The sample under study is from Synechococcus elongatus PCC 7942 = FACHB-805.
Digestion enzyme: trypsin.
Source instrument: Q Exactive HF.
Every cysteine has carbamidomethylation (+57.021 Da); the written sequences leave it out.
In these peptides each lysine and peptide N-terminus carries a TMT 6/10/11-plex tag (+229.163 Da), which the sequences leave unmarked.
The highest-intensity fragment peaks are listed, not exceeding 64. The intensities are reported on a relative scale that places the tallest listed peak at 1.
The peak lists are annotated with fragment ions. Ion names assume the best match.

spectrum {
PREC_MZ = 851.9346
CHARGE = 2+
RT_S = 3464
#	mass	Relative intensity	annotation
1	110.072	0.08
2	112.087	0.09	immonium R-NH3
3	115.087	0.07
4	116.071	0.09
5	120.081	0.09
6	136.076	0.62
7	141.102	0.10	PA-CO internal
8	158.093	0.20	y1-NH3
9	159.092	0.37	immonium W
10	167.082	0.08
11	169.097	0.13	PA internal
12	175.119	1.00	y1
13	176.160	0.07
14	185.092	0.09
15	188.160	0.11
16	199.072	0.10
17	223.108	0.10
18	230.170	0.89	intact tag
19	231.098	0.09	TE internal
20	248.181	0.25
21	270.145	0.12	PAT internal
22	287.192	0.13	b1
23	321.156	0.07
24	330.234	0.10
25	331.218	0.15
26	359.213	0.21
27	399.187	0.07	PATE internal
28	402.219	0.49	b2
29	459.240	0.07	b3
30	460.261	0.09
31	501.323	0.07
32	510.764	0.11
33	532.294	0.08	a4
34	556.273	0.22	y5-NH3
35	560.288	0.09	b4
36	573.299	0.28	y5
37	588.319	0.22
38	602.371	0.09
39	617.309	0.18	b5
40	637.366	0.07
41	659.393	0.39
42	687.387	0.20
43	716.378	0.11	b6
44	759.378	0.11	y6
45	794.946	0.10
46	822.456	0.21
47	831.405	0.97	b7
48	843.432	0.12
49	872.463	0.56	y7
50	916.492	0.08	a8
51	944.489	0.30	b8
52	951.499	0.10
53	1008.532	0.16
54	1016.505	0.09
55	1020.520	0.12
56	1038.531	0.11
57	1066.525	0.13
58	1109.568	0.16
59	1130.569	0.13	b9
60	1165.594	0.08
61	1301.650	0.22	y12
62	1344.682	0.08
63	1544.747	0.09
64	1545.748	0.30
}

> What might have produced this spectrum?
- GDGTGVDIWPATER (confidence 99%)

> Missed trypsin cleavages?
Missed sites: 0.